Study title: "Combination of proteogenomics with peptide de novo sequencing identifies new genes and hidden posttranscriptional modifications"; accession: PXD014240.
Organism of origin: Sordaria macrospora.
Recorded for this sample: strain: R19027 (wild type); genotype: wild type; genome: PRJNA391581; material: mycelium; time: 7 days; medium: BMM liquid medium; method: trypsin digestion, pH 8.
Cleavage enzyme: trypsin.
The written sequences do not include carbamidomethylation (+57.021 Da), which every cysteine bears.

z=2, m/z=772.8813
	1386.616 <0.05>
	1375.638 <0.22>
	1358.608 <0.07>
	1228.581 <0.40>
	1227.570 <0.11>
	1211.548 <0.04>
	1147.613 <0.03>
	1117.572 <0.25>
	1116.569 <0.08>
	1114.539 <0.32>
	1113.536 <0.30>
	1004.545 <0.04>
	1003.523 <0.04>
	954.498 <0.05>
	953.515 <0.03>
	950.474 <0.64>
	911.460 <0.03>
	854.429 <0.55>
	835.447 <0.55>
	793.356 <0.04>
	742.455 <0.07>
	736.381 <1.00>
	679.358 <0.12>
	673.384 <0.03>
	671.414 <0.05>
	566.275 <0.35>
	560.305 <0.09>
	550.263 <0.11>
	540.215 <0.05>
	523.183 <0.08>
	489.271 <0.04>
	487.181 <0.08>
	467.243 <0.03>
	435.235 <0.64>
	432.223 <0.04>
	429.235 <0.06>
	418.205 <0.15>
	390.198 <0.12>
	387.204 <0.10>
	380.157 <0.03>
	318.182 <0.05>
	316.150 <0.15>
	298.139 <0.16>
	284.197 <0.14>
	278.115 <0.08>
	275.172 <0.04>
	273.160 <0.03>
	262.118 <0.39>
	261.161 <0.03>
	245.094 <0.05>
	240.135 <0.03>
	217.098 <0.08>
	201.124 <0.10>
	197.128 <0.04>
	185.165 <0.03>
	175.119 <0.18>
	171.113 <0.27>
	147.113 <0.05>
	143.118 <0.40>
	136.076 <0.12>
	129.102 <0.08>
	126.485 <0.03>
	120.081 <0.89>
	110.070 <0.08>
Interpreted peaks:
y1 +R: 175.119
y3 +PY: 435.235
y4 +M: 566.275
y5 +L: 679.358
y6 +G: 736.381
y7 +V: 835.447
y8 +D: 950.474
y9 +Y: 1113.536
y10 +N: 1227.570
b2 +GI: 171.113
b3 +F: 318.182
b4 +N: 432.223
y3-17: 418.205
a2: 143.118
internal-IF: 261.161
internal-FN: 262.118
internal-NY: 278.115
imm F: 120.081
imm Y: 136.076
y9 13C: 1114.539
Best match: GIFNYDVGLMPYR - confident
Molecular formula: C72H105N17O19S
Monoisotopic mass: 1543.7493 Da
Precursor mass error: -0.8 ppm
Source protein: diacylglycerol O-acyltransferase (SMACR_04324, A0A8S9A6D7)
Residues: 539-551
Protein's organism: Sordaria macrospora
Neutral mass: 1543.748 Da